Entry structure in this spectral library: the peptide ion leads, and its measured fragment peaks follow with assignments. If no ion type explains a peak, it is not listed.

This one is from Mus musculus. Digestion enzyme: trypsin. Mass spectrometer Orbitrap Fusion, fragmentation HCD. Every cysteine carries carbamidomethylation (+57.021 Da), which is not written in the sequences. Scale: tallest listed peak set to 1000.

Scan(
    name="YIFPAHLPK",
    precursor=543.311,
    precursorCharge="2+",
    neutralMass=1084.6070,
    mz=[110.071, 120.081, 129.102, 136.076, 147.113, 244.165, 249.159, 251.150, 277.154, 306.156, 331.703, 405.237, 419.240, 453.224, 494.309, 662.399, 809.467],
    intensity=[70, 276, 49, 540, 47, 132, 1000, 61, 339, 175, 191, 125, 319, 102, 73, 545, 575],
    annotation=["imm. H", "imm. F", "y1-H2O", "imm. Y", "y1", "y2", "a2", "int(HL)", "b2", "int(PAH)", "y6++", "y7++", "int(PAHL)", "int(FPAH)", "y4", "y6", "y7"]
)
Estimated confidence: almost certain, 99%